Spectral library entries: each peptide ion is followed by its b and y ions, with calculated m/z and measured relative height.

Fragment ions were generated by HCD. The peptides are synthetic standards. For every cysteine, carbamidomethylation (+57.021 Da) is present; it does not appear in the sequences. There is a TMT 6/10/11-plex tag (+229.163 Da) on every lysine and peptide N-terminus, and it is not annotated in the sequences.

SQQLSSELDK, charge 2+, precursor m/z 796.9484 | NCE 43
317.202|58 "b1"
376.276|100 "y1"
445.261|62 "b2"
491.303|18 "y2"
573.319|69 "b3"
604.387|13 "y3"
686.403|22 "b4"
733.429|5 "y4"
773.435|11 "b5"
820.461|7 "y5"
860.468|7 "b6"
907.493|10 "y6"
989.510|7 "b7"
1020.577|4 "y7"
1102.594|2 "b8"
1217.621|4 "b9"

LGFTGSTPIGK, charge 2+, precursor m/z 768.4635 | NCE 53
343.254|93 "b1"
376.276|23 "y1"
400.276|100 "b2"
433.297|54 "y2"
546.381|8 "y3"
547.344|35 "b3"
643.434|16 "y4"
648.392|16 "b4"
705.413|18 "b5"
792.445|10 "b6"
893.493|2 "b7"

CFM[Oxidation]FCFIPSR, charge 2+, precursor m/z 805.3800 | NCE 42
175.119|81 "y1"
262.151|6 "y2"
359.204|72 "y3"
390.201|100 "b1"
472.288|14 "y4"
537.269|47 "b2"
619.356|19 "y5"
684.305|16 "b3"
779.387|10 "y6"
831.373|8 "b4"
926.455|17 "y7"
991.404|5 "b5"

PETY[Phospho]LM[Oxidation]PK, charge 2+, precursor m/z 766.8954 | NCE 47
327.223|2 "b1"
376.276|37 "y1"
456.266|56 "b2"
473.328|100 "y2"
557.313|41 "b3"
800.343|21 "b4"
913.427|12 "b5"

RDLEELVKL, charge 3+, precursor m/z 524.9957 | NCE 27
132.102|13 "y1"
251.153|48 "b2^2"
307.695|8 "b3^2"
372.216|57 "b4^2"
436.737|82 "b5^2"
489.360|100 "y2"
493.279|84 "b6^2"
501.298|25 "b2"
542.814|86 "b7^2"
588.428|53 "y3"
701.512|39 "y4"
830.555|16 "y5"
1072.682|14 "y7"

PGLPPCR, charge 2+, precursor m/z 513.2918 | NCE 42
175.119|38 "y1"
265.131|3 "y4^2"
384.244|38 "b2"
432.202|4 "y3"
497.328|100 "b3"
529.255|49 "y4"
594.381|3 "b4"
642.339|4 "y5"
699.361|8 "y6"

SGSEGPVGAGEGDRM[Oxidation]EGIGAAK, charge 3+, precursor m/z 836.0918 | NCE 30
317.202|32 "b1"
374.224|13 "b2"
376.276|45 "y1"
447.313|31 "y2"
461.256|27 "b3"
511.281|3 "y8^2"
518.350|23 "y3"
575.371|99 "y4"
589.332|89 "y9^2"
590.298|100 "b4"
646.845|4 "y10^2"
647.320|59 "b5"
675.356|56 "y11^2"
688.456|13 "y5"
743.360|46 "b14^2"
744.373|11 "b6"
745.477|88 "y6"
768.388|5 "y13^2"
803.906|9 "y14^2"
816.878|4 "b15^2"
832.417|18 "y15^2"
843.441|58 "b7"
874.520|26 "y7"
881.399|27 "b16^2"
900.462|33 "b8"
930.478|16 "y17^2"
958.989|48 "y18^2"
966.452|8 "b18^2"
971.500|44 "b9"
1021.555|13 "y8"
1023.510|9 "y19^2"
1028.521|20 "b10"
1030.481|11 "b20^2"
1066.000|15 "b21^2"
1067.026|13 "y20^2"
1095.536|17 "y21^2"
1157.564|66 "b11"
1214.585|5 "b12"
1329.612|86 "b13"

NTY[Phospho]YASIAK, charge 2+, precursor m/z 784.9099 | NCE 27
344.213|95 "b1"
376.276|75 "y1"
445.261|27 "b2"
447.313|100 "y2"
560.397|25 "y3"
647.429|37 "y4"
688.290|19 "b3"
718.466|25 "y5"
851.354|16 "b4"
881.529|30 "y6"
922.391|31 "b5"
1009.423|15 "b6"
1122.507|19 "b7"
1193.544|48 "b8"
1225.607|36 "y8"

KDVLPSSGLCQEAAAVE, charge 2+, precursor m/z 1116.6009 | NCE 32
148.060|2 "y1"
247.129|5 "y2"
587.428|7 "b1"
621.877|14 "b8^2"
678.419|19 "b9^2"
702.455|22 "b2"
758.434|26 "b10^2"
801.523|21 "b3"
822.463|35 "b11^2"
886.984|100 "b12^2"
914.608|55 "b4"
922.503|93 "b13^2"
958.022|72 "b14^2"
993.540|35 "b15^2"
1011.660|1 "b5"
1043.074|8 "b16^2"
1098.692|6 "b6"
1185.724|4 "b7"
1242.746|6 "b8"
1318.594|2 "y13"
1355.830|12 "b9"
1515.860|3 "b10"
1643.919|1 "b11"

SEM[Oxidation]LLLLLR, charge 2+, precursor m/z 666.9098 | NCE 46
175.119|100 "y1"
288.203|13 "y2"
317.202|24 "b1"
401.287|9 "y3"
446.245|36 "b2"
514.371|10 "y4"
593.280|18 "b3"
627.455|8 "y5"
706.364|18 "b4"
740.539|14 "y6"
819.448|10 "b5"
932.532|3 "b6"

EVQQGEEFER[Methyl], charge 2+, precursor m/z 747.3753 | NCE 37
189.135|100 "y1"
318.177|7 "y2"
359.213|82 "b1"
458.281|45 "b2"
465.246|23 "y3"
586.340|49 "b3"
594.288|21 "y4"
714.398|26 "b4"
771.420|17 "b5"
780.352|25 "y6"
900.462|32 "b6"
908.411|13 "y7"
1029.505|46 "b7"
1036.469|29 "y8"
1135.538|34 "y9"
1176.573|17 "b8"
1305.616|26 "b9"